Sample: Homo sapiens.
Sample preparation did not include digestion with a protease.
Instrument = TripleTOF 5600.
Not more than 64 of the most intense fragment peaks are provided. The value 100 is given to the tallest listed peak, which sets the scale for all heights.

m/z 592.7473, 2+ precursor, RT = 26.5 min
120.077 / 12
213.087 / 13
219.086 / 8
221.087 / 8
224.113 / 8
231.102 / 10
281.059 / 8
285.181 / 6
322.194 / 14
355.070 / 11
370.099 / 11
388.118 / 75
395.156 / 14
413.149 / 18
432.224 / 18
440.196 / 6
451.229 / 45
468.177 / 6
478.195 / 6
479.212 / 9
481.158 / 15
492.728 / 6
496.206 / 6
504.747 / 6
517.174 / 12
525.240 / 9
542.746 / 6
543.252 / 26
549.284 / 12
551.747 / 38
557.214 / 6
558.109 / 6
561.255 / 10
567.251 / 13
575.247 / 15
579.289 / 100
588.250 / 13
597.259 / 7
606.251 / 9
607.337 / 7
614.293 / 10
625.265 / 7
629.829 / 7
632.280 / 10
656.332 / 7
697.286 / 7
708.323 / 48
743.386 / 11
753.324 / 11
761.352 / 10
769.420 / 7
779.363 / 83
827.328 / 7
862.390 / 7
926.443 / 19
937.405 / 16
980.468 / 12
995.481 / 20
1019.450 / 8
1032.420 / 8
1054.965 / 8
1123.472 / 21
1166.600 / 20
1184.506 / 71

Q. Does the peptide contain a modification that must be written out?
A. Yep: oxidation on M3.

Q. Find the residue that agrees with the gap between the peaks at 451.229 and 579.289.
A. Subtraction gives 128.060, which matches the residue mass of glutamine (Q) (128.059).

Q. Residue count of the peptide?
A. Its length is 9 residues.

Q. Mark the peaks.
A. 579.29 [y4] | 779.36 [y6] | 388.12 [b3-H2O] | 708.32 [y5] | 451.23 [y3] | 543.25 [int. EQER] | 231.10 [a2] | 761.35 [y6-H2O]

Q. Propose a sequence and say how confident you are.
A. EEM[Oxidation]AEQERF, firm

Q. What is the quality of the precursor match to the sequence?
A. The mass error is -1.3 ppm, as the calculated m/z is 592.7481.

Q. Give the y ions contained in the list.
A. y3, y4, y5 and y6.

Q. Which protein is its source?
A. Nuclear pore complex protein Nup133 (NUP133, Q8WUM0), residues 993 to 1001.

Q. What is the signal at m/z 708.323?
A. Ion: y5. m/z: 708.323. Corresponds to the last 5 residues (EQERF), charge 1+.